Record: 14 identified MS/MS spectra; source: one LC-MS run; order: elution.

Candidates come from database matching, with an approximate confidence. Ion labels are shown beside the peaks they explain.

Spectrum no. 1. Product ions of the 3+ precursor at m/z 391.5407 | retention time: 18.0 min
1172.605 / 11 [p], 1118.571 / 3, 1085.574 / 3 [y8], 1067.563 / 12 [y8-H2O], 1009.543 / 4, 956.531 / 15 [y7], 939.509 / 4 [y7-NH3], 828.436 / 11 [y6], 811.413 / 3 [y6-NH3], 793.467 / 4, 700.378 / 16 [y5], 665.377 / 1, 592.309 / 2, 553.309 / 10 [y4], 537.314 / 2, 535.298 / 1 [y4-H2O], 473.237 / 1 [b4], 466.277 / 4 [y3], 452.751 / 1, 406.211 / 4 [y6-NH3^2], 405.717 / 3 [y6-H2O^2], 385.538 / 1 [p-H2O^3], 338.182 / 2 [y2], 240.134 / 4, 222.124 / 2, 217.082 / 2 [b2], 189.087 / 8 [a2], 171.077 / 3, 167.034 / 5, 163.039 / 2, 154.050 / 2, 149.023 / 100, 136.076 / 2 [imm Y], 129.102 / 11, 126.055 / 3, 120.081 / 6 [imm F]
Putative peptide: SEKQFSKRY, probability 0.99
PTMs: none | Formula: C52H81N15O16 | Bonds covered: 7 of 8 | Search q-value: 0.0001 | Precursor neutral mass: 1171.600 Da

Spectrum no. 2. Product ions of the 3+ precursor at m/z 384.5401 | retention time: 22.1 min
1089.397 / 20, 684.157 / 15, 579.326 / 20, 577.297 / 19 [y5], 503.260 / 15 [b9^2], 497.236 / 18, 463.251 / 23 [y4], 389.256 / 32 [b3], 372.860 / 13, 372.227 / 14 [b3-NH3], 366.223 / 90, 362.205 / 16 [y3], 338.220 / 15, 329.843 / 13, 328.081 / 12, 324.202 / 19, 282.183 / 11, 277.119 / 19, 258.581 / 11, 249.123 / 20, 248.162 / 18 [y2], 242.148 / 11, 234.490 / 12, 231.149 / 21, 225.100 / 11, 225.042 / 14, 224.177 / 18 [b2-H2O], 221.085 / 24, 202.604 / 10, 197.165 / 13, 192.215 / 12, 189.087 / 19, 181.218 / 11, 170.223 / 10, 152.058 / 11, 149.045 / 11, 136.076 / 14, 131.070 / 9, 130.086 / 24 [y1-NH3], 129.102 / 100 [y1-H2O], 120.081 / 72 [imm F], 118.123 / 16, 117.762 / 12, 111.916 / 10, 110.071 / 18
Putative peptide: KIFEGNTNTK, probability 0.99
PTMs: none | Formula: C50H82N14O17 | Bonds covered: 6 of 9 | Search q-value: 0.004 | Precursor neutral mass: 1150.598 Da

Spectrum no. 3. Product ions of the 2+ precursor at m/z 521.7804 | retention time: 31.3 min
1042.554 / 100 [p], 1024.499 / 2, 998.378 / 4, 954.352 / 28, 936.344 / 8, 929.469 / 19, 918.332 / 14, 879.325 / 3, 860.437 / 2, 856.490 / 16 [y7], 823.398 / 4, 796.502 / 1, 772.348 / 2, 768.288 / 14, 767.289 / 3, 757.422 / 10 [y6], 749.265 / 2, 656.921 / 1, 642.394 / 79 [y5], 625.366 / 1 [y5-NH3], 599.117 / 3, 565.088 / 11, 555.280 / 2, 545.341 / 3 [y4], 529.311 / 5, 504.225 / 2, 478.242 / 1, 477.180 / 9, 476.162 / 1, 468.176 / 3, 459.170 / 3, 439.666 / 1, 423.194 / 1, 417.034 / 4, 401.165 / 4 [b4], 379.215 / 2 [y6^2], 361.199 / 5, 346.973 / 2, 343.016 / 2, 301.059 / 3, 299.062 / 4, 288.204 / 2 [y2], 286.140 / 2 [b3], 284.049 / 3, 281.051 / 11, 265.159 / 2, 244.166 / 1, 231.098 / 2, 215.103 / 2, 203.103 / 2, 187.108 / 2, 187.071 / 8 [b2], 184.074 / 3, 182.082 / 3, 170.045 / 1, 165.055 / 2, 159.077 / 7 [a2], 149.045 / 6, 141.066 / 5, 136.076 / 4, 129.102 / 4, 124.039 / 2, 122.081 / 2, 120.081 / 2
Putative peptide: GEVDPKERI, probability 0.99
PTMs: none | Formula: C44H75N13O16 | Bonds covered: 5 of 8 | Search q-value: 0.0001 | Precursor neutral mass: 1041.546 Da

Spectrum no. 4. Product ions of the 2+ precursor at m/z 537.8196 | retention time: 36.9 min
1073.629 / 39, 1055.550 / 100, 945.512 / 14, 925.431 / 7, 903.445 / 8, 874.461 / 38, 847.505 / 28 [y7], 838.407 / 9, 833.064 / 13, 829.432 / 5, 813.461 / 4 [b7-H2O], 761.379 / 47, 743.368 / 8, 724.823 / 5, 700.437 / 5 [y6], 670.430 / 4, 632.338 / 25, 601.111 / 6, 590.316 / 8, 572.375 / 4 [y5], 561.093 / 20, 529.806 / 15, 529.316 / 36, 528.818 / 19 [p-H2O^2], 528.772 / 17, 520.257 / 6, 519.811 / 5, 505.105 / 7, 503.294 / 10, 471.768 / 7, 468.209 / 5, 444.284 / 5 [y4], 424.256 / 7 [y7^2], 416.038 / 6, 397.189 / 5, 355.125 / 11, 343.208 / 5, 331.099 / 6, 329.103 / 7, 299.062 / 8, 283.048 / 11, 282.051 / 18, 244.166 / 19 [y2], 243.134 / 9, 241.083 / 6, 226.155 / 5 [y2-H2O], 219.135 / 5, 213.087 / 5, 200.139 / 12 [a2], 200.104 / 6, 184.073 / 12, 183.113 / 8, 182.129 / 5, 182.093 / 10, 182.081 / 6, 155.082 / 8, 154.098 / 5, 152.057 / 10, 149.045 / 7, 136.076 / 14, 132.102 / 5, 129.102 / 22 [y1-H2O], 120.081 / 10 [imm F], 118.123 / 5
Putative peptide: QVFQKSLPK, probability 0.99
PTMs: none | Formula: C50H83N13O13 | Bonds covered: 5 of 8 | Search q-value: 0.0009 | Precursor neutral mass: 1073.625 Da

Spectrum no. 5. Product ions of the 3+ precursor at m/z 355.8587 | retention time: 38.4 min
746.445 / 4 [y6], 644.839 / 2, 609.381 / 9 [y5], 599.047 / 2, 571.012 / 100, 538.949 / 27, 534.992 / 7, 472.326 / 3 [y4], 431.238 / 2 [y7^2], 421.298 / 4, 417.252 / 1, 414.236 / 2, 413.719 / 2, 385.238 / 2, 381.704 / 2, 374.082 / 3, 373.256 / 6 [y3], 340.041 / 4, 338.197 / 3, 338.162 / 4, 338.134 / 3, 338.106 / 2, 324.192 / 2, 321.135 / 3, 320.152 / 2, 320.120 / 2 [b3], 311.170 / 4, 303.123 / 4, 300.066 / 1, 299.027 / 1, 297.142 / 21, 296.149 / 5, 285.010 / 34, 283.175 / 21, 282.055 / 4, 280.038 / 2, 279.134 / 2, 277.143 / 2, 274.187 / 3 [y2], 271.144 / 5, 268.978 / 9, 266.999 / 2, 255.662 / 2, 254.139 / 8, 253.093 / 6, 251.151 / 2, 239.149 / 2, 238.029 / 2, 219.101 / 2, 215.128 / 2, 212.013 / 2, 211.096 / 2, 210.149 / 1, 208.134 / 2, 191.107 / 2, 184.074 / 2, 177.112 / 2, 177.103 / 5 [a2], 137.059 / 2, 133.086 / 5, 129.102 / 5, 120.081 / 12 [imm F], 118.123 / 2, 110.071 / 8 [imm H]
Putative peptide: GFDHHVVRV, probability 0.90
PTMs: none | Formula: C48H72N16O12 | Bonds covered: 6 of 8 | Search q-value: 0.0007 | Precursor neutral mass: 1064.554 Da

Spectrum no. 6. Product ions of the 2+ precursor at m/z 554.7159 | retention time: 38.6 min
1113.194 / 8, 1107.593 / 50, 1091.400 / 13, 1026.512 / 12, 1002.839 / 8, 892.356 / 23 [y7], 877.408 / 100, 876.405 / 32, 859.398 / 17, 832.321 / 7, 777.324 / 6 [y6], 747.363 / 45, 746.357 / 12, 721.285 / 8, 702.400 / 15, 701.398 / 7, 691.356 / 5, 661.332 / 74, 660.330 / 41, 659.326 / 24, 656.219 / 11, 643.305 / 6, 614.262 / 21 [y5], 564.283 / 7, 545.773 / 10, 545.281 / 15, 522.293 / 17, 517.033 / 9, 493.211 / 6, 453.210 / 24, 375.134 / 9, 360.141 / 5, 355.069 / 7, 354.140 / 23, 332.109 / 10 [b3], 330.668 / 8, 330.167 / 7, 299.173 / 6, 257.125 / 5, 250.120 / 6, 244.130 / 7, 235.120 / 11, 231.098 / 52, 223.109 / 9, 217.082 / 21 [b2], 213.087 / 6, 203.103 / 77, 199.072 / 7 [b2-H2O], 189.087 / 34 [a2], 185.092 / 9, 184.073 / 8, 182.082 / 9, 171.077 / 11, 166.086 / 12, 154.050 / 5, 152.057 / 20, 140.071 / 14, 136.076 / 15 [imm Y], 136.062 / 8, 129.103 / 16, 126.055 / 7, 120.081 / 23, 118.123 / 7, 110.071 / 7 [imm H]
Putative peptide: SEDYPHETM, probability 0.90
PTMs: none | Formula: C46H65N11O19S | Bonds covered: 3 of 8 | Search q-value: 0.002 | Precursor neutral mass: 1107.417 Da

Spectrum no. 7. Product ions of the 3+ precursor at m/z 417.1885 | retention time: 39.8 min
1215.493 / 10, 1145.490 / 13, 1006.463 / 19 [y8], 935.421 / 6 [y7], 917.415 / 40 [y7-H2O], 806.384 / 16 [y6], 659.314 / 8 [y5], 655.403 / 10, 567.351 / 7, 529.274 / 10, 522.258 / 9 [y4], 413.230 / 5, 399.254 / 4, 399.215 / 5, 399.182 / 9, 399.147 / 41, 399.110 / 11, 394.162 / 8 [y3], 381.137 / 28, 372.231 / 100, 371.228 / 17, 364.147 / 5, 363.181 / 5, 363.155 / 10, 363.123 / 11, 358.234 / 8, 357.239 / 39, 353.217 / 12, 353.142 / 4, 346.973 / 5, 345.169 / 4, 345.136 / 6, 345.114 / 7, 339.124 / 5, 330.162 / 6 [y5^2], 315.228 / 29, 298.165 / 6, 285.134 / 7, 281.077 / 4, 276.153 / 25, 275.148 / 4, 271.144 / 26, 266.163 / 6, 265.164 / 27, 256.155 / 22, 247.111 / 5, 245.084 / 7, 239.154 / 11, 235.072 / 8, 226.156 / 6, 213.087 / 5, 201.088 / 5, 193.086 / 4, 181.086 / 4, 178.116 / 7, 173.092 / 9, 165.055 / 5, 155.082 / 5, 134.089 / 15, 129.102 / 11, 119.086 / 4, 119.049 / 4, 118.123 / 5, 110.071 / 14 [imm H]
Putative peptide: NEAEFHKPDY, probability 0.99
PTMs: none | Formula: C56H76N14O19 | Bonds covered: 6 of 9 | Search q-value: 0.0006 | Precursor neutral mass: 1248.544 Da

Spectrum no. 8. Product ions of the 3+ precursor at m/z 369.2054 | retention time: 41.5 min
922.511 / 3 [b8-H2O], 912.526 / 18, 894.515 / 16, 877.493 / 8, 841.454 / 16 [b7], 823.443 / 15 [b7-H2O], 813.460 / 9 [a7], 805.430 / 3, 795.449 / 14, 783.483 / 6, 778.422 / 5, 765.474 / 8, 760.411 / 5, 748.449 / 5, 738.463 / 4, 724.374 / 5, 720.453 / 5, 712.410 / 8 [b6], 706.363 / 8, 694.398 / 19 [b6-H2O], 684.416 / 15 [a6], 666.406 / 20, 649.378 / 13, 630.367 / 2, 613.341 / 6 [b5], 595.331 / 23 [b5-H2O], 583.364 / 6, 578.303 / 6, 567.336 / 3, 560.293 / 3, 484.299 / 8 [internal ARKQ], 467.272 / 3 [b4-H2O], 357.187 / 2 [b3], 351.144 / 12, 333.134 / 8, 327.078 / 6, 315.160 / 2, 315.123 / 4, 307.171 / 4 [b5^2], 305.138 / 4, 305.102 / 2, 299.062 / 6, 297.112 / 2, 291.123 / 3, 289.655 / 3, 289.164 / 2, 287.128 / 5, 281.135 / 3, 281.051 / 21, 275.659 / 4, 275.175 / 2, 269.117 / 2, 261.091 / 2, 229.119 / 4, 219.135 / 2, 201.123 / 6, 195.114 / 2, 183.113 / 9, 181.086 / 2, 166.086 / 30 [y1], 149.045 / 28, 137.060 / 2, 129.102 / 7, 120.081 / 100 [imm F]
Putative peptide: EARKQVEVF, probability 0.99
PTMs: none | Formula: C49H80N14O15 | Bonds covered: 5 of 8 | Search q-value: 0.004 | Precursor neutral mass: 1104.594 Da

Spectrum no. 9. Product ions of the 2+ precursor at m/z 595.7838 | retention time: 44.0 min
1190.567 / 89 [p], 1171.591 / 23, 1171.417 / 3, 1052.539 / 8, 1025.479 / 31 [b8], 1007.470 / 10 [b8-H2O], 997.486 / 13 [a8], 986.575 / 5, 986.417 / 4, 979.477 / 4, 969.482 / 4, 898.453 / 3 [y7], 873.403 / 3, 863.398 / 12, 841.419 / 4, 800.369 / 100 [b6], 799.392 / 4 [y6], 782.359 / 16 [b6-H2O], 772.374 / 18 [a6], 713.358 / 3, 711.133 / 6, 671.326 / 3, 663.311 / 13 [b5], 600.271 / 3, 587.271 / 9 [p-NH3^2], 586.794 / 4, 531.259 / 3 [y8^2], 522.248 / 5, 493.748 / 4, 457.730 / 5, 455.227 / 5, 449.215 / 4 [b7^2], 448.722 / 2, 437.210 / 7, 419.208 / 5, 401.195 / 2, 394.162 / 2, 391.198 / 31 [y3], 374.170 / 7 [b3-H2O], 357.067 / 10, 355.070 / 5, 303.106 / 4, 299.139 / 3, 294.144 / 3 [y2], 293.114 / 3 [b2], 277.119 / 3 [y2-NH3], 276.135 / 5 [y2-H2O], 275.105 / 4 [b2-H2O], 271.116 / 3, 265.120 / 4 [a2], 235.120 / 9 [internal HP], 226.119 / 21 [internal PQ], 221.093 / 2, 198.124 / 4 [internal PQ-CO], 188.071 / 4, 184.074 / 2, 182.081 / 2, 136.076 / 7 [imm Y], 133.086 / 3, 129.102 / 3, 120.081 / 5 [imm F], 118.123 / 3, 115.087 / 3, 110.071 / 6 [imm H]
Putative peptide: EYVRDHPQF, probability 0.99
PTMs: none | Formula: C54H75N15O16 | Bonds covered: 7 of 8 | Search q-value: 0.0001 | Precursor neutral mass: 1189.553 Da

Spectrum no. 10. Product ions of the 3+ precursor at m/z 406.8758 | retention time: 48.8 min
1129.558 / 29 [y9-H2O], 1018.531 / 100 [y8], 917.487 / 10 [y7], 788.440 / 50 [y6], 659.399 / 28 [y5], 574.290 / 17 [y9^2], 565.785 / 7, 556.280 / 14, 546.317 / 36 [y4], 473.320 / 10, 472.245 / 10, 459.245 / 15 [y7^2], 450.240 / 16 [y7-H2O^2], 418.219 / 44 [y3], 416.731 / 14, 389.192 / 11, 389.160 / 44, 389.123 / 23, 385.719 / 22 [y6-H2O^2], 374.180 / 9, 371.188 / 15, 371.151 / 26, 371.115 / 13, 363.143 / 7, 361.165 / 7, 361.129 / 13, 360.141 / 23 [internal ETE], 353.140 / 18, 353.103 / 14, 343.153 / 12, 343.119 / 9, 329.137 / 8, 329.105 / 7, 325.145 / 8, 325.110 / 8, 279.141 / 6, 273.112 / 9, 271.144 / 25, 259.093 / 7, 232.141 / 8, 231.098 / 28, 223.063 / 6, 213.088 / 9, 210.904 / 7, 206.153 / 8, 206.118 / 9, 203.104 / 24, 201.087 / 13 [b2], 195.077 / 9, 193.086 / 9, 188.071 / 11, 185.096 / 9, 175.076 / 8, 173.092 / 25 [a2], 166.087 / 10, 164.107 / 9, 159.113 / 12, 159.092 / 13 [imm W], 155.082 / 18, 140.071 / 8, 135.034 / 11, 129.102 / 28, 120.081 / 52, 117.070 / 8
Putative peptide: AETEELKGRW, probability 0.99
PTMs: none | Formula: C53H83N15O18 | Bonds covered: 7 of 9 | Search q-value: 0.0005 | Precursor neutral mass: 1217.606 Da

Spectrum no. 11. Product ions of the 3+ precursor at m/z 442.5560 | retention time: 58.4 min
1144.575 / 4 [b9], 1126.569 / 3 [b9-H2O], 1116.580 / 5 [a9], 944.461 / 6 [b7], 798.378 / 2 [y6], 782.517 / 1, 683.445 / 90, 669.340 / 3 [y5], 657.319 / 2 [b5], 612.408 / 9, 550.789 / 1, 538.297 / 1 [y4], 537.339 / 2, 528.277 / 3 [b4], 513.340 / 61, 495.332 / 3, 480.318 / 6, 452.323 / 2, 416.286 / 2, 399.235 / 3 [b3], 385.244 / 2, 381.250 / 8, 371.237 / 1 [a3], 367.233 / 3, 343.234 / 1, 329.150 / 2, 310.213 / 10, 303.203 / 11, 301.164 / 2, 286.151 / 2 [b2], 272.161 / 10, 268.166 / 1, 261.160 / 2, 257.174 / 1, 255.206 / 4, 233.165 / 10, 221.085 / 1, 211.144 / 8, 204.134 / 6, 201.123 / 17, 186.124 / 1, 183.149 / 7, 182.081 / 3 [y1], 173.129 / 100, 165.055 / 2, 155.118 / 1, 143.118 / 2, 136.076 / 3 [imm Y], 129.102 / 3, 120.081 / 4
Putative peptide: RELEEMRVTY, probability 0.90
PTMs: none | Formula: C56H92N16O19S | Bonds covered: 7 of 9 | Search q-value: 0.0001 | Precursor neutral mass: 1324.646 Da
Likely co-fragmented peptide: TVAVPLVGK, 2+, precursor 442.28. Ions: 201.123 is b2; 204.134 is y2; 272.161 is b3; 303.203 is y3; 416.286 is y4; 513.340 is y5; 612.408 is y6; 683.445 is y7; 782.517 is y8

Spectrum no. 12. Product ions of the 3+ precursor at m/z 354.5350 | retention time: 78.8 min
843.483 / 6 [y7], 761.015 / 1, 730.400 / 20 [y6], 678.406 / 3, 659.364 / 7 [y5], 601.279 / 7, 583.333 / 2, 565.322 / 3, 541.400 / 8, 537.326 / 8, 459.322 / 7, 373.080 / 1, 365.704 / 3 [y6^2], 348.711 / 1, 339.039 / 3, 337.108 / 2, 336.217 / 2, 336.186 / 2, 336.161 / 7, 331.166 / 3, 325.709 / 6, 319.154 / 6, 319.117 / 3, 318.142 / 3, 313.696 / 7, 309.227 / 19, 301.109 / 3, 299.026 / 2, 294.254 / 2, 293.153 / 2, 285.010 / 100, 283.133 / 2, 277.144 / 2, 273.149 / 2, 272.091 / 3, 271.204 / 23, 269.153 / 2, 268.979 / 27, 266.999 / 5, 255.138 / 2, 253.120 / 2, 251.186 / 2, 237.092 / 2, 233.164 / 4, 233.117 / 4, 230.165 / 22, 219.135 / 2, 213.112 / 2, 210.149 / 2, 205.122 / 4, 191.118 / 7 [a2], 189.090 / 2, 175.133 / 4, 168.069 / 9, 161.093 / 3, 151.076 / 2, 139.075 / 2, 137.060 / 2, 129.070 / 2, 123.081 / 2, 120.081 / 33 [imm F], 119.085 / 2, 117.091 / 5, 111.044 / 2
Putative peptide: AFLALRSHF, probability 0.90
PTMs: none | Formula: C51H76N14O11 | Bonds covered: 3 of 8 | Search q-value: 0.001 | Precursor neutral mass: 1060.583 Da

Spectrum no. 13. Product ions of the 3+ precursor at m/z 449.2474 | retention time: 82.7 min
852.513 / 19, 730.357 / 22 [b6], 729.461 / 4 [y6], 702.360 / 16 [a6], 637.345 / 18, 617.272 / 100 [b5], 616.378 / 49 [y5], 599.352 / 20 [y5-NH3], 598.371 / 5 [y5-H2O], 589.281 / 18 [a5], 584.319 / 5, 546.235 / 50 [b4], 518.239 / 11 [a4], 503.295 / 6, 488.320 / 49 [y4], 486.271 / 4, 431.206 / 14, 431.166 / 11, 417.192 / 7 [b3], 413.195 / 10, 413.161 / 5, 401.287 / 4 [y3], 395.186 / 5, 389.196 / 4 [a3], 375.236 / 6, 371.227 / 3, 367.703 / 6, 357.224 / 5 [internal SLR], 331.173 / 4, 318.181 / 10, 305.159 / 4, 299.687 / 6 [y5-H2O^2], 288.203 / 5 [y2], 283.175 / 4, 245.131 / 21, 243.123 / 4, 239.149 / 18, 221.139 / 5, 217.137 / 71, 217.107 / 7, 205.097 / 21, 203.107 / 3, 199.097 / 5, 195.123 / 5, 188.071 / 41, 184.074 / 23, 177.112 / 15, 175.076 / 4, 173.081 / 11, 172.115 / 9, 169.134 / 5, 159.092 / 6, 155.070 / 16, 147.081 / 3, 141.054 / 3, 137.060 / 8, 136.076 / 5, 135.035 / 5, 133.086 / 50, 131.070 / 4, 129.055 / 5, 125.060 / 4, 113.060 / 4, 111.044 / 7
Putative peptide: REMEALQSLRL, probability 0.99
PTMs: none | Formula: C56H100N18O18S | Bonds covered: 7 of 10 | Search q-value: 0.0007 | Precursor neutral mass: 1344.720 Da

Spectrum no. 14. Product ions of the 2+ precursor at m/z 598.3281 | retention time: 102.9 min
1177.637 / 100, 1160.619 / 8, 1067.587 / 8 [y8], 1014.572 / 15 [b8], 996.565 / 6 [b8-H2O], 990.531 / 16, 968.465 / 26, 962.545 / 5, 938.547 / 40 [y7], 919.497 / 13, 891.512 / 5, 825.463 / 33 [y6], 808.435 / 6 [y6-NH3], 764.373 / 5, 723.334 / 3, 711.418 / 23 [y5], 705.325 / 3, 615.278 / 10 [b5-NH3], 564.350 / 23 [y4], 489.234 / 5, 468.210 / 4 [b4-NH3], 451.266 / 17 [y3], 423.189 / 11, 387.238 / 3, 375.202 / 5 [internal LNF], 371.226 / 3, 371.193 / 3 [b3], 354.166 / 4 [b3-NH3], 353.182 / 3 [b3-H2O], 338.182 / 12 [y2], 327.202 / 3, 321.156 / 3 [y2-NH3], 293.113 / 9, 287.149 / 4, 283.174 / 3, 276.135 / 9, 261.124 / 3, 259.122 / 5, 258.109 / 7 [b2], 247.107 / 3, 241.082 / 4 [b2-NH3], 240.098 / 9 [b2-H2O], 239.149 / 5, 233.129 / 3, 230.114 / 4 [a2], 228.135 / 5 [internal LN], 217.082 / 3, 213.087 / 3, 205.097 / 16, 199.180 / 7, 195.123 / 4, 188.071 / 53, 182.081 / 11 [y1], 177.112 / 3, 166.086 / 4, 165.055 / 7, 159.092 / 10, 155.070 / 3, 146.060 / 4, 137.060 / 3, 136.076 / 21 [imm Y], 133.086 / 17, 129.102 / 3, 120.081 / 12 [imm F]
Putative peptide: QELNFLLRY, probability 0.99
PTMs: none | Formula: C56H86N14O15 | Bonds covered: 8 of 8 | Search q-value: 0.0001 | Precursor neutral mass: 1194.642 Da

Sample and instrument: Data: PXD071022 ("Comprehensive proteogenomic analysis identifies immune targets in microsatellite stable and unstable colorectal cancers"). The sample analysed here came from Homo sapiens. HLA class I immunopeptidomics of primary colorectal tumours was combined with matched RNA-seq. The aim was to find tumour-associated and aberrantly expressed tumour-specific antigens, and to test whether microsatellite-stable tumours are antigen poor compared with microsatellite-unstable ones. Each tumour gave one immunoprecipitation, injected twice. Conditions of this sample: material: primary tumor tissue (sigmoid colon); clinical group: colon adenocarcinoma; extract: HLA class I peptides (W6/32 immunoprecipitation). The peptides were not produced by a protease digestion step. Spectrometer: Orbitrap Ascend.